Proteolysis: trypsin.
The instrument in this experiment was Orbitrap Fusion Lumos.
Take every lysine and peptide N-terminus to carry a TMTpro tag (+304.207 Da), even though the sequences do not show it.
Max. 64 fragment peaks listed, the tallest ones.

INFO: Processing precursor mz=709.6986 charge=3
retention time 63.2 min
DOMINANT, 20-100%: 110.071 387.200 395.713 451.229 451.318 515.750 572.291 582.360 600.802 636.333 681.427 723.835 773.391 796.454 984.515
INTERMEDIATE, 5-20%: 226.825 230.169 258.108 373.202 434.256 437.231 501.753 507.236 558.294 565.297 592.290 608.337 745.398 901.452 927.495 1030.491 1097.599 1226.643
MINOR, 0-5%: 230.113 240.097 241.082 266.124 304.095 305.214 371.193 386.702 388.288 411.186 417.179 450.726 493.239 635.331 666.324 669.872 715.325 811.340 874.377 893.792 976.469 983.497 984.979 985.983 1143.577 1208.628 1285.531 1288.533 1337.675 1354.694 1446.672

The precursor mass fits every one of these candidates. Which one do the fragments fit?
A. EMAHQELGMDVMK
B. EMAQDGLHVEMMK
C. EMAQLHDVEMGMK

Select A (EMAHQELGMDVMK).

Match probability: 99%
What each peak is: 110.07 -> imm(H); 230.11 -> internal-QE-CO; 240.10 -> internal-QE-H2O; 258.11 -> internal-QE; 266.12 -> internal-HQ; 304.10 -> internal-GMD; 305.21 -> tag ion; 371.19 -> internal-QEL; 387.20 -> b4++; 417.18 -> internal-LGMD; 434.26 -> b1+; 451.23 -> b5++; 451.32 -> y1+; 507.24 -> b6-NH3++; 515.75 -> b6++; 565.30 -> b2+; 572.29 -> b7++; 582.36 -> y2+; 592.29 -> b8-NH3++; 600.80 -> b8++; 608.34 -> a3+; 636.33 -> b3+; 666.32 -> b9++; 681.43 -> y3+; 715.33 -> b10-NH3++; 723.84 -> b10++; 745.40 -> a4+; 773.39 -> b4+; 796.45 -> y4+; 901.45 -> b5+; 927.50 -> y5+; 984.52 -> y6+; 1030.49 -> b6+; 1097.60 -> y7+; 1143.58 -> b7+; 1208.63 -> y8-H2O+; 1226.64 -> y8+; 1337.68 -> y9-NH3+; 1354.69 -> y9+; 1446.67 -> b10+